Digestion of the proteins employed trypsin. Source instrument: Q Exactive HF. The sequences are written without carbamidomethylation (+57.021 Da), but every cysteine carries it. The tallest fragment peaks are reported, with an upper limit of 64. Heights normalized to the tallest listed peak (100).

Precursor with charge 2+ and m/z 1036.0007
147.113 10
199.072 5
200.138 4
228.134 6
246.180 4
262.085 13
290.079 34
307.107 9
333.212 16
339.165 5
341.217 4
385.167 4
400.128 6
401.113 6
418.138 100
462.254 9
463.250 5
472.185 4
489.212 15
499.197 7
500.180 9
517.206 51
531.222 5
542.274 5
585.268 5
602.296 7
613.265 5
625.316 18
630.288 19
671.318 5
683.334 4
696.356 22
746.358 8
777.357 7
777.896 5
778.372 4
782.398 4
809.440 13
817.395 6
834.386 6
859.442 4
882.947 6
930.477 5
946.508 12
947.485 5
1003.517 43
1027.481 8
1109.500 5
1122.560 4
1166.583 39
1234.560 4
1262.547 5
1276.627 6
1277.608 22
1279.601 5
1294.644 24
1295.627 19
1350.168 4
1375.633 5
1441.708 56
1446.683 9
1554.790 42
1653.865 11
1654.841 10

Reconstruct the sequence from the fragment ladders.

The precursor is at m/z 1036.0007, its charge is 2+, and its neutral mass is 2069.987 Da.

Reading from the C-terminal end, the y series starts at water plus a proton (19.018):
y1 147.113: +128.095 = K
y2 246.180: +99.067 = V
y3 333.212: +87.032 = S
y4 462.254: +129.042 = E
y5 625.316: +163.062 = Y
y6 696.356: +71.040 = A
y7 809.440: +113.084 = L/I
y9 1003.517: +194.077 = possibly G + H (order not shown)
y10 1166.583: +163.066 = Y
y11 1294.644: +128.061 = Q
y12 1441.708: +147.064 = F
y13 1554.790: +113.082 = L/I
y14 1653.865: +99.075 = V
Gap between the last y ion and the whole peptide (MH+): 417.13 = a gap (residues unknown)

b-ion ladder, read starting at the N-terminus, from a single proton (1.007):
b2 290.079: +289.072 = possibly C(+57.02) + E (order not shown)
b3 418.138: +128.059 = Q
b4 517.206: +99.068 = V
b5 630.288: +113.082 = L/I
b6 777.357: +147.069 = F
b? 1262.547: +485.190 = a gap (residues unknown)
b? 1375.633: +113.086 = L/I
b? 1446.683: +71.050 = A

Sequence with mass gaps: [289.072 Da]QVLFQY[194.077 Da]LAYESVK. Each L may be isoleucine.

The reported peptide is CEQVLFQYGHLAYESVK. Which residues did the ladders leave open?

C(cam)E accounts for the 289.072 gap (calc. 289.073).
GH accounts for the 194.077 gap (calc. 194.080).
Peptide mass: 2069.988 Da (calculated).

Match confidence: 99%
Fragment ions: y1 = 147.11, internal QV-CO = 200.14, internal QV = 228.13, y2 = 246.18, a2 = 262.09, b2 = 290.08, y3 = 333.21, internal QVL = 341.22, b3-H2O = 400.13, b3-NH3 = 401.11, b3 = 418.14, y4 = 462.25, a4 = 489.21, b4-H2O = 499.20, b4-NH3 = 500.18, b4 = 517.21, a5 = 602.30, b5-NH3 = 613.27, y5 = 625.32, b5 = 630.29, y6 = 696.36, b6 = 777.36, y13(2+) = 777.90, y7 = 809.44, y15-NH3(2+) = 882.95, y9 = 1003.52, p-NH3(2+) = 1027.48, y10 = 1166.58, a10 = 1234.56, b10 = 1262.55, y11-H2O = 1276.63, y11-NH3 = 1277.61, y11 = 1294.64, b11 = 1375.63, y12 = 1441.71, b12 = 1446.68, y13 = 1554.79, y14 = 1653.87